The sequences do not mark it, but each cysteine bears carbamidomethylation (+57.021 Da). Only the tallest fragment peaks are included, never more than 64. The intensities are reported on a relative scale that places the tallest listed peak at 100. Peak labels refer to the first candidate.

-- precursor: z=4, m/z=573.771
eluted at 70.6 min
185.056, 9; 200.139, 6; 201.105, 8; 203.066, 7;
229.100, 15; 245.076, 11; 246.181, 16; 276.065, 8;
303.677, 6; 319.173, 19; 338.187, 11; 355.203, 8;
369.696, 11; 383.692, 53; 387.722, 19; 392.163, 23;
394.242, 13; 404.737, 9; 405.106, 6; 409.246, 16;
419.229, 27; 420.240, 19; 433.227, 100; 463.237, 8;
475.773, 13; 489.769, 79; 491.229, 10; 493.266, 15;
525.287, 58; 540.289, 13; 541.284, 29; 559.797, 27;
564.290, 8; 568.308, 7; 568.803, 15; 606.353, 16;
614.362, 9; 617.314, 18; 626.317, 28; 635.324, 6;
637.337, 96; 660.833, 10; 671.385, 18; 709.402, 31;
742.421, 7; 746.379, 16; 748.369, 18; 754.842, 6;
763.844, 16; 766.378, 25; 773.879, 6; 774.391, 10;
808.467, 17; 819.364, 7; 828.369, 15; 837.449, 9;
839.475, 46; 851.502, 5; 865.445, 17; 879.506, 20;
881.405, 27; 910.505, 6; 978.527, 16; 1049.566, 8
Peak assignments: internal SN[Deamidated]-18 (185.056), internal PM-28 (201.105), internal SN[Deamidated] (203.066), internal PM (229.100), internal DE (245.076), y2 (246.181), internal N[Deamidated]C (276.065), b5^2 (303.677), y5^2 (319.173), b6^2 (383.692), internal PMY (392.163), internal CDE (405.106), y3 (409.246), b7^2 (433.227), b8^2 (489.769), internal PMYV (491.229), b4 (493.266), b9^2 (525.287), y4 (540.289), b10-18^2 (559.797), b10^2 (568.803), b5 (606.353), b11-18^2 (617.314), b11^2 (626.317), y5 (637.337), b6-18 (748.369), b13-18^2 (754.842), b13^2 (763.844), b6 (766.378), b14-18^2 (819.364), b14^2 (828.369), a7 (837.449), b7 (865.445), y7 (881.405), b8 (978.527), b9 (1049.566)
Plausible peptides: {"RQAHLCVLASN[Deamidated]CDEPMYVK": "99%"}
PTMs: deamidation on N11; Share of listed intensity explained: 68%

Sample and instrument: Organism(s): Homo sapiens. Proteolytic enzyme: trypsin. The fragmentation method was HCD.